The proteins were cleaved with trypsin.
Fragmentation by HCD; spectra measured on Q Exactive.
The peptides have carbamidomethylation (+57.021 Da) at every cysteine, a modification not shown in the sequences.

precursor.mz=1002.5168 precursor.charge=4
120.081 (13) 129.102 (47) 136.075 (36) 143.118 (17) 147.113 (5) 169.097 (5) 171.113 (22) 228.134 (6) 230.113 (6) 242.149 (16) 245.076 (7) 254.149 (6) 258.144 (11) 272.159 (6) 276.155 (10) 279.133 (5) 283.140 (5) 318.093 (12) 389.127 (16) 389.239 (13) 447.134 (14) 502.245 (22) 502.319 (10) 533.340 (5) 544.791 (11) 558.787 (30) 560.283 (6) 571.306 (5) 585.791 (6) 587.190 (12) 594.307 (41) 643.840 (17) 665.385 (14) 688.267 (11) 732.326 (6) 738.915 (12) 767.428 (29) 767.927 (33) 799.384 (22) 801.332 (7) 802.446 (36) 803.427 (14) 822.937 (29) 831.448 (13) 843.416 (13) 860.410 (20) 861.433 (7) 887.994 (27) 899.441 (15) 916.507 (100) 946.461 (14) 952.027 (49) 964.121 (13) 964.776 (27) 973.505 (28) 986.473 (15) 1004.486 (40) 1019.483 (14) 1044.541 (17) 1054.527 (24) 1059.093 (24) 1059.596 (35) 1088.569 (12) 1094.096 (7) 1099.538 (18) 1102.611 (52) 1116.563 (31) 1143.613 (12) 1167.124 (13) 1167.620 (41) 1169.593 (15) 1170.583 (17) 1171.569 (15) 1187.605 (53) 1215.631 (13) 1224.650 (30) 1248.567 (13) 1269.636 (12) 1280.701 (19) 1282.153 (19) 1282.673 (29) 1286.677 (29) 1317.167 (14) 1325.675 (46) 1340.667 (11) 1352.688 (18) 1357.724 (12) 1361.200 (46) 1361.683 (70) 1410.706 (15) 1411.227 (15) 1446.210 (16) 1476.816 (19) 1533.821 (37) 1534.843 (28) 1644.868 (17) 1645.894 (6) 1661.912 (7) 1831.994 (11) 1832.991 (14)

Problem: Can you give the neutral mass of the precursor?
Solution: 4006.038 Da, obtained as 4 × (m/z − 1.00728).

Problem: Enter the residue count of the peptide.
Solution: Number of residues: 37.

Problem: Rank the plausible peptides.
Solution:
1. [Acetyl]-TKPTTNNFGIAVASDDESLTAGIQGPVLLHDHYLIEK: probable, 90%
2. TK[Acetyl]PTTNNFGIAVASDDESLTAGIQGPVLLHDHYLIEK: unlikely, 5%
The fragments leave the site open.

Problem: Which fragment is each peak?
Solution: 147.113 -> y1, 276.155 -> y2, 389.239 -> y3, 502.319 -> y4, 665.385 -> y5, 802.446 -> y6, 1054.527 -> y8, 1167.620 -> y9, 1280.701 -> y10, 1476.816 -> y12, 738.915 -> y12^2, 1533.821 -> y13, 767.428 -> y13^2, 1661.912 -> y14, 831.448 -> y14^2, 887.994 -> y15^2, 1831.994 -> y16, 916.507 -> y16^2, 952.027 -> y17^2, 1059.093 -> y19^2, 1102.611 -> y20^2, 1167.124 -> y21^2, 1224.650 -> y22^2, 1282.153 -> y23^2, 1325.675 -> y24^2, 1361.200 -> y25^2, 1410.706 -> y26^2, 272.159 -> b2, 571.306 -> b5, 799.384 -> b7, 946.461 -> b8, 502.245 -> b9^2, 1116.563 -> b10, 558.787 -> b10^2, 1187.605 -> b11, 594.307 -> b11^2, 1286.677 -> b12, 643.840 -> b12^2, 1357.724 -> b13, 129.102 -> y1-18, 258.144 -> y2-18, 1644.868 -> y14-17, 822.937 -> y14-17^2, 1094.096 -> y20-17^2, 1215.631 -> y22-18^2, 1317.167 -> y24-17^2, 1352.688 -> y25-17^2, 254.149 -> b2-18, 986.473 -> b9-17, 1099.538 -> b10-17, 1169.593 -> b11-18, 1170.583 -> b11-17, 585.791 -> b11-17^2, 1269.636 -> b12-17, 1340.667 -> b13-17, 1088.569 -> a10, 143.118 -> int GI-28, 171.113 -> int GI, 230.113 -> int TAG, 242.149 -> int IQ, 245.076 -> int DE, 283.140 -> int QGP, 318.093 -> int SDD, 389.127 -> int ASDD, 447.134 -> int SDDE, 120.081 -> imm. F, 136.075 -> imm. Y, 767.927 -> y13^2 13C, 1059.596 -> y19^2 13C, 1832.991 -> y16 13C

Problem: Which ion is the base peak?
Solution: The m/z 916.507 peak is y16^2, meaning the last 16 residues (GIQGPVLLHDHYLIEK), charge 2+.

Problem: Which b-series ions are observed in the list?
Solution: b2, b5, b7, b8, b9, b10, b11, b12 and b13.